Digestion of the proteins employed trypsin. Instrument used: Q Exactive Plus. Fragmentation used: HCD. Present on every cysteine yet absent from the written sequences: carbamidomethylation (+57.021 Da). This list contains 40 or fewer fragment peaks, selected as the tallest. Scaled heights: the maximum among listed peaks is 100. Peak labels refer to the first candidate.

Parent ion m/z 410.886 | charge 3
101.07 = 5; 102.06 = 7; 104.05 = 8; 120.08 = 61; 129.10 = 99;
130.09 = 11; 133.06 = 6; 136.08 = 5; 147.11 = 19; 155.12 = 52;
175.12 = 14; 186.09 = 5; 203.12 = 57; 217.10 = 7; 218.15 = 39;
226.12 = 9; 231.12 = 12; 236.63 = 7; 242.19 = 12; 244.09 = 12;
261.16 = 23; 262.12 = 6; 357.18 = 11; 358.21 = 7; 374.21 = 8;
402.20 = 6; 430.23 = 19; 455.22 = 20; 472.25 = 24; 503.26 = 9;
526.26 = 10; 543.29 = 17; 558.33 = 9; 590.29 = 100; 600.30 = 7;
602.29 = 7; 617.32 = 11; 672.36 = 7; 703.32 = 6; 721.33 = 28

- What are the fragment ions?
  133.06 (y1), 261.16 (y2), 617.32 (y5), 358.21 (b3), 472.25 (b4), 236.63 (b4^2), 543.29 (b5), 600.30 (y5-17), 455.22 (b4-17), 526.26 (b5-17), 101.07 (imm Q), 102.06 (imm E)

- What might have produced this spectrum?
  KTQNAANELKN, 99%

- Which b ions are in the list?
  b3, b4 and b5.

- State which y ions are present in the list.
  y1, y2 and y5.

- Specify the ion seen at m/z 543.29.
  What appears at m/z 543.29 is b5, namely the first 5 residues (KTQNA), charge 1+.

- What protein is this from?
  Uncharacterized protein (AXG93_638s1150, A0A176W523), residues 224 to 234.